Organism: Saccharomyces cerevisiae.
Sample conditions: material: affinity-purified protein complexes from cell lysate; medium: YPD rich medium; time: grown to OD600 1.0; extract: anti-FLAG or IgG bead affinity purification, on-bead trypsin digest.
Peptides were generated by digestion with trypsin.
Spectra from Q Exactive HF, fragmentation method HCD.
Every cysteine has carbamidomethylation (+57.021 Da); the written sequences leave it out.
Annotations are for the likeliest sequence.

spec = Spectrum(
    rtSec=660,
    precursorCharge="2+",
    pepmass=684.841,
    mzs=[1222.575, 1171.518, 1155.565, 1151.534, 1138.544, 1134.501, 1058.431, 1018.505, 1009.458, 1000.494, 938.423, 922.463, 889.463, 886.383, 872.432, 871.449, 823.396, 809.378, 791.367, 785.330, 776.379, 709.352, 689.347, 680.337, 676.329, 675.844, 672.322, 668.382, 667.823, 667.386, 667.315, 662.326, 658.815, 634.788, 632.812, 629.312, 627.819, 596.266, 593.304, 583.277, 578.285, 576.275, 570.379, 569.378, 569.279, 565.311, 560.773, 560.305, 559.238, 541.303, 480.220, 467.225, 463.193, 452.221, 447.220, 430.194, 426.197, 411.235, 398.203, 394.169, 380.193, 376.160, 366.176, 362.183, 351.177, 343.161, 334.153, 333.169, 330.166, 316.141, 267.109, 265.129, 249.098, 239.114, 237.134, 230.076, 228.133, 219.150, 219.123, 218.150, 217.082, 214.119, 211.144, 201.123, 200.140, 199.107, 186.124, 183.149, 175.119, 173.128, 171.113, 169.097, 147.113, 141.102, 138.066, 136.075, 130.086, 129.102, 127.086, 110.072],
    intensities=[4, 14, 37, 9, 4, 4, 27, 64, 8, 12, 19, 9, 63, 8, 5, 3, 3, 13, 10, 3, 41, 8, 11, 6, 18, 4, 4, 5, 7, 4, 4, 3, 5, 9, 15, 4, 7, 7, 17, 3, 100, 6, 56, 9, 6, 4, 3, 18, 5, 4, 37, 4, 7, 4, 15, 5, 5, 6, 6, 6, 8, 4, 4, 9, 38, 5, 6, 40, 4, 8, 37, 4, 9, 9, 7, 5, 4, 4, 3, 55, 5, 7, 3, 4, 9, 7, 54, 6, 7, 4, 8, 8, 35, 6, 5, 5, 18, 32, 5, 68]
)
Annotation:
* 147.113 = y1
* 218.150 = y2
* 447.220 = y4
* 560.305 = y5
* 689.347 = y6
* 776.379 = y7
* 889.463 = y8
* 1018.505 = y9
* 1155.565 = y10
* 578.285 = y10++
* 627.819 = y11++
* 214.119 = b2
* 351.177 = b3
* 480.220 = b4
* 593.304 = b5
* 680.337 = b6
* 809.378 = b7
* 922.463 = b8
* 1151.534 = b10
* 576.275 = b10++
* 1222.575 = b11
* 129.102 = y1-H2O
* 130.086 = y1-NH3
* 200.140 = y2-H2O
* 201.123 = y2-NH3
* 430.194 = y4-NH3
* 672.322 = y6-NH3
* 871.449 = y8-H2O
* 872.432 = y8-NH3
* 1000.494 = y9-H2O
* 1138.544 = y10-NH3
* 569.279 = y10-H2O++
* 333.169 = b3-H2O
* 334.153 = b3-NH3
* 463.193 = b4-NH3
* 662.326 = b6-H2O
* 791.367 = b7-H2O
* 1134.501 = b10-NH3
* 186.124 = a2
* 565.311 = a5
* 676.329 = prec-NH3++
* 217.082 = internal-SE
* 228.133 = internal-LN
* 230.076 = internal-ND
* 237.134 = internal-VH
* 239.114 = internal-HE-CO
* 249.098 = internal-HE-H2O
* 267.109 = internal-HE
* 330.166 = internal-ELS
* 343.161 = internal-LND
* 362.183 = internal-HEL-H2O
* 366.176 = internal-VHE
* 380.193 = internal-HEL
* 467.225 = internal-HELS
* 110.072 = immonium H
Candidate: NVHELSELNDAK (0.99)
PTMs: none; Intensity explained: 75%; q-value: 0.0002; Cleavage: one end was not made by the enzyme; Stretches of unproven order: N9-D10